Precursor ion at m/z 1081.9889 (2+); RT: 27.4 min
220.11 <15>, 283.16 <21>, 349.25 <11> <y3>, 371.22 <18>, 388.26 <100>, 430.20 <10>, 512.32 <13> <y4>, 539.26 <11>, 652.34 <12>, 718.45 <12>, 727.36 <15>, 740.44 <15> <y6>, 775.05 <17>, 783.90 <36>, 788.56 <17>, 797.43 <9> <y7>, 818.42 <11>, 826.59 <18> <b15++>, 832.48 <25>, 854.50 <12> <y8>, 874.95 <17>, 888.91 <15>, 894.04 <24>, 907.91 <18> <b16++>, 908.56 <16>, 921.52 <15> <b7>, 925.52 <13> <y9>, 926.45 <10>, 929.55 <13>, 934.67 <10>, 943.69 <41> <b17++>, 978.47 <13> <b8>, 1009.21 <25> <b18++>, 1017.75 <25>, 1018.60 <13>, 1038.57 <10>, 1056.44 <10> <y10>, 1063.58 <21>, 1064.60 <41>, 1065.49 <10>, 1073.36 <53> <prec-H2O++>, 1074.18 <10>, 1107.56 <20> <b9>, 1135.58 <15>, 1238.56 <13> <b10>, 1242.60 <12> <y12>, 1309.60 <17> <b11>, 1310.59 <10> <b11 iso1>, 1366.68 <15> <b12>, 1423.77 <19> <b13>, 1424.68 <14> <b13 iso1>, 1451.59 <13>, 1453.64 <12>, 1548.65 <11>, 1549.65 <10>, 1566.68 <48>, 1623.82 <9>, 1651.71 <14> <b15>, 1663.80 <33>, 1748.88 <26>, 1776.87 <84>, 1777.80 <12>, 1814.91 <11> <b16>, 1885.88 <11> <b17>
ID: YRETNKEGEMAGGPMYAMK
ID confidence: confident
PTMs: none
Molecular formula: C91H143N25O30S3
Theoretical neutral mass: 2161.9595 Da
Explained intensity: 34%
Backbone bonds with an ion: 11 of 18
Order taken from the database: Y1-E7, P14-M15

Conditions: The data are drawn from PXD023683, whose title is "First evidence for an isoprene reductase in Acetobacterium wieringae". Protease for the digest: trypsin. Recorded with HCD fragmentation (instrument: Orbitrap Fusion Lumos). Fragments were measured at unit resolution, so match them within 0.5 m/z.